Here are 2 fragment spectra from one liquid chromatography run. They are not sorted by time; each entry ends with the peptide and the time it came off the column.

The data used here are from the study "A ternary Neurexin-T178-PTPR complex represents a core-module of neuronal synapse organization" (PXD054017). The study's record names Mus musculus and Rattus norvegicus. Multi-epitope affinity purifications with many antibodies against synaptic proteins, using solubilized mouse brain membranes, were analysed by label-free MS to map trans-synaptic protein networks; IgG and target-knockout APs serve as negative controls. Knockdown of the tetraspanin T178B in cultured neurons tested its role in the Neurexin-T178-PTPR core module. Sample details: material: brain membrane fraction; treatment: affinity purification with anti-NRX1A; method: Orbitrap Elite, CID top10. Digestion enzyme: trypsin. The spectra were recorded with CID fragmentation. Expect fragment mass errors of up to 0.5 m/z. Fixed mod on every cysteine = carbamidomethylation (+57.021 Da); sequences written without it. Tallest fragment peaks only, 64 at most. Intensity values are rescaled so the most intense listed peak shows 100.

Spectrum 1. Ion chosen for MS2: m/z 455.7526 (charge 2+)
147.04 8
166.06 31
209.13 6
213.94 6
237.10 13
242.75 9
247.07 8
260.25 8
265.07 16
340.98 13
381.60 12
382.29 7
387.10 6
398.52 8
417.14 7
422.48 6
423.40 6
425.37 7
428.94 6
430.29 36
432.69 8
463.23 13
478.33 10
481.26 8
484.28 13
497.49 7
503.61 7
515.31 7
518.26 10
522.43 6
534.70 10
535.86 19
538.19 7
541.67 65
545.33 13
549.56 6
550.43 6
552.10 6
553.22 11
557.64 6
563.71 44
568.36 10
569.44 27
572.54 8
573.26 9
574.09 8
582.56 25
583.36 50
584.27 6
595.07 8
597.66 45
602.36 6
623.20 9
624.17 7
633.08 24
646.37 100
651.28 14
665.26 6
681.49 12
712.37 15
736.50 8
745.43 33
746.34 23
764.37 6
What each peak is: 147.04 = y1 +K, 260.25 = y2 +L, 430.29 = y4 +GL, 545.33 = y5 +D, 646.37 = y6 +T, 745.43 = y7 +V, 166.06 = b1 +(fo)-H, 265.07 = b2 +V, 481.26 = b4 +TD, 538.19 = b5 +G, 651.28 = b6 +L, 764.37 = b7 +L, 247.07 = b2-H2O, 463.23 = b4-H2O, 237.10 = a2
Putative peptide: (fo)-HVTDGLLK - highly likely
RT (min): 40.3

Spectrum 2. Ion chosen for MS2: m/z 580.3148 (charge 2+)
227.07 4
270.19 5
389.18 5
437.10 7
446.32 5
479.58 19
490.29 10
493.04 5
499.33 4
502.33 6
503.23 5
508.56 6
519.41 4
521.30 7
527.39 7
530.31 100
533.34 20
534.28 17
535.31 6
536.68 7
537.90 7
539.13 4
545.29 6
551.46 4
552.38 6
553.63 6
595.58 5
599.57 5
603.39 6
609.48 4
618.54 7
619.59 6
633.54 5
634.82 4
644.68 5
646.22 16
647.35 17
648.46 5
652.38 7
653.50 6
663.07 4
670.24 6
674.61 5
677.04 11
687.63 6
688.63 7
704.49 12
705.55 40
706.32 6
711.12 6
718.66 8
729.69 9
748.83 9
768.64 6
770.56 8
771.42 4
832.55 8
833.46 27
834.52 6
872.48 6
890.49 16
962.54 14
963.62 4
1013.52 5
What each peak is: 389.18 = y3 +ELK, 490.29 = y4 +T, 603.39 = y5 +L, 704.49 = y6 +T, 833.46 = y7 +E, 890.49 = y8 +G, 270.19 = b2 +(fo)-QL, 670.24 = b6, 1013.52 = b9 +TEL, 652.38 = b6-H2O, 834.52 = y7 13C
Putative peptide: (fo)-QLGETLTELK - highly likely
RT (min): 61.3